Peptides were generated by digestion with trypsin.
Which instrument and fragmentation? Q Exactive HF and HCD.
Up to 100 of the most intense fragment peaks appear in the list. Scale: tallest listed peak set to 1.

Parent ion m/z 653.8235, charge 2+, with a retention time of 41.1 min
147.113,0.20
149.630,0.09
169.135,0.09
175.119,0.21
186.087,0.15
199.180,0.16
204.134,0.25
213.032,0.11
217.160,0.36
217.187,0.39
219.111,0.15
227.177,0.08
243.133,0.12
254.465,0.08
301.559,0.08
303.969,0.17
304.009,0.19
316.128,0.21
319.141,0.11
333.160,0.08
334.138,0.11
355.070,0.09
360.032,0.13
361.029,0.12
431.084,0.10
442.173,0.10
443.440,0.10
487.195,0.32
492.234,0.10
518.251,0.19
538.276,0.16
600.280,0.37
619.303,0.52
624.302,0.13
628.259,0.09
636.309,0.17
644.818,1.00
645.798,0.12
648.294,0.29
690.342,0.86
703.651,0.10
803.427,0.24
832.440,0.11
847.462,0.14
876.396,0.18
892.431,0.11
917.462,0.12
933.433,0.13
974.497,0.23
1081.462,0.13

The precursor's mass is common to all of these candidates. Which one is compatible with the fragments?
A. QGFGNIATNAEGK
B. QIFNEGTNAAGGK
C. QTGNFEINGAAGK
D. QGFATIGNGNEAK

Answer: A (QGFGNIATNAEGK).

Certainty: 0.99
Interpreted peaks: 147.11 (y1), 186.09 (b2), 204.13 (y2), 316.13 (b3-NH3), 319.14 (int. FGN), 333.16 (b3), 487.20 (b5-NH3), 518.25 (y5), 600.28 (b6-NH3), 619.30 (y6), 644.82 (p-H2O++), 690.34 (y7), 803.43 (y8), 917.46 (y9), 974.50 (y10)